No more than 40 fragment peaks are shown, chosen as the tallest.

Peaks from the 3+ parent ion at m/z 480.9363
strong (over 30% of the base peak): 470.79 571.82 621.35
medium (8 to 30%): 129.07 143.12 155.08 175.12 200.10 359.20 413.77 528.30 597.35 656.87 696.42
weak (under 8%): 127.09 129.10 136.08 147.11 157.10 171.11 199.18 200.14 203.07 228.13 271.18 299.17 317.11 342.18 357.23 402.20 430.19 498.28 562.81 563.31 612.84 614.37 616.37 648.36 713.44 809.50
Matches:
* GAAVSN[Deamidated]NIVVRPSR (95%)
* GAAVSNN[Deamidated]IVVRPSR (5%)
PTMs: deamidation on N6 | Monoisotopic mass: 1439.7845 Da | Bond coverage: 10 of 13 | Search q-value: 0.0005 | Source protein: Neuronal cell adhesion molecule (NRCAM, Q92823) | Precursor neutral mass: 1439.787 Da | Order taken from the database: G1-A2, V10-R11, P12-S13
Annotation, taking the likeliest candidate:
- b2, 129.07
- internal AV-CO, 143.12
- internal AV, 171.11
- y1, 175.12
- b3, 200.10
- internal NI-CO, 200.14
- internal SN[Deamidated], 203.07
- internal NI, 228.13
- a4, 271.18
- b4, 299.17
- internal SN[Deamidated]N, 317.11
- y3-NH3, 342.18
- y6²⁺, 357.23
- y3, 359.20
- y7²⁺, 413.77
- internal SN[Deamidated]NI, 430.19
- y8²⁺, 470.79
- y4-NH3, 498.28
- y9²⁺, 528.30
- y10-H2O²⁺, 562.81
- y10-NH3²⁺, 563.31
- y10²⁺, 571.82
- y5-NH3, 597.35
- y11-NH3²⁺, 612.84
- y5, 614.37
- y11²⁺, 621.35
- y12-NH3²⁺, 648.36
- y12²⁺, 656.87
- y6-NH3, 696.42
- y6, 713.44
- y7-NH3, 809.50

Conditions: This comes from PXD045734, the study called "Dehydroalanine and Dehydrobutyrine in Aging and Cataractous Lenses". The biological source of the sample is Homo sapiens. The sample: material: lens fiber cells; extract: urea-insoluble fraction. Proteolytic enzyme: trypsin. How were the spectra acquired? On Q Exactive, using HCD.